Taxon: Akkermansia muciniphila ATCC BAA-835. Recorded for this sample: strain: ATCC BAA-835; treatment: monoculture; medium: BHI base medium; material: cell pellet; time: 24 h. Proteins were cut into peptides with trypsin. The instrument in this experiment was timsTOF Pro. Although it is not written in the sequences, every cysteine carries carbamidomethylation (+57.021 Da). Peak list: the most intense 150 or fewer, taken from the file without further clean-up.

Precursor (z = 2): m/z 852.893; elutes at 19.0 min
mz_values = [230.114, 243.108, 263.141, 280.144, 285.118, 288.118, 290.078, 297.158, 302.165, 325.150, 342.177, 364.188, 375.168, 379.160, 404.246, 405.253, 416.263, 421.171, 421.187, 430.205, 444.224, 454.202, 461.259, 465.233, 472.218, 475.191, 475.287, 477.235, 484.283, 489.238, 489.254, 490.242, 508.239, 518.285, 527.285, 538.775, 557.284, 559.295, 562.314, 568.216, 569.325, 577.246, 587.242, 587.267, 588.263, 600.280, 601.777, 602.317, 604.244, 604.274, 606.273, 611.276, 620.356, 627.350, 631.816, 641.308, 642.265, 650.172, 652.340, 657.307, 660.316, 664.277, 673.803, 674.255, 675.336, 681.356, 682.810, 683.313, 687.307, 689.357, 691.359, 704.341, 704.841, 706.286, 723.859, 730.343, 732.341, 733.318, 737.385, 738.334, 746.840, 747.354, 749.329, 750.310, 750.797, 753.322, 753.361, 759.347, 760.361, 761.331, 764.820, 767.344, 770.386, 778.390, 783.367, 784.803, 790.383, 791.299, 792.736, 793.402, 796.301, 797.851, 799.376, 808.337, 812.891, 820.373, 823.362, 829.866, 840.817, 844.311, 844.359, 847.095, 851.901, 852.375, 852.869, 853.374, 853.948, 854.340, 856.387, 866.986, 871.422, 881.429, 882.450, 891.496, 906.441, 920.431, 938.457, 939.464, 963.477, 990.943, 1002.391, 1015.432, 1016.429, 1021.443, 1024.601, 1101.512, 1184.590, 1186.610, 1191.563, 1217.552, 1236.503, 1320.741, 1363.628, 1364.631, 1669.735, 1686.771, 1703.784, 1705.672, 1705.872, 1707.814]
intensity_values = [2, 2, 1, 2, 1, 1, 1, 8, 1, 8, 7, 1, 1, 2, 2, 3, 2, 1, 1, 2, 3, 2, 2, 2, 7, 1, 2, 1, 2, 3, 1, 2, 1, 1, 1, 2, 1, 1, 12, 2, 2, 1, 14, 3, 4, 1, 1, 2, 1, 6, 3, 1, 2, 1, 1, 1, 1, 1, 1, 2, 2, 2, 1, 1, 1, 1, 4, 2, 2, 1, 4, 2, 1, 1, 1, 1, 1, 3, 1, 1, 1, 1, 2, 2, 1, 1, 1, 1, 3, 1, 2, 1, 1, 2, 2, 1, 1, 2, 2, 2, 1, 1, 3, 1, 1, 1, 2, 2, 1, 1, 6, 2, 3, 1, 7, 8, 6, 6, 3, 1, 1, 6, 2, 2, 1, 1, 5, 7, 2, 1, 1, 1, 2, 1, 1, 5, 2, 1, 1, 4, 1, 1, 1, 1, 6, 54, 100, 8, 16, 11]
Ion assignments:
243.108,b2
288.118,internal ESA
325.150,b3-NH3
342.177,b3
404.246,y4
472.218,b4-NH3
475.287,y5
489.238,b4
490.242,b4 iso1
562.314,y6
587.242,b5-NH3
604.274,b5
673.803,y12-NH3 2+
691.359,y7
749.329,b6-H2O
750.310,b6-NH3
767.344,b6
881.429,y8
920.431,y9-H2O
938.457,y9
1101.512,y10
1363.628,y12
1364.631,y12 iso1
Potential peptides:
  QNVFDYGW(kyn)ESASLGK (0.90)
Molecular formula: C76H109N19O26; Calculated monoisotopic mass: 1703.7791 Da; Explained intensity: 19%; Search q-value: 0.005; Protein: PA14 domain-containing protein (Amuc_1246, B2URI6); Location: 263-277; Precursor neutral mass: 1703.771 Da; Residues the ladder does not order: Q1-N2, S12-K15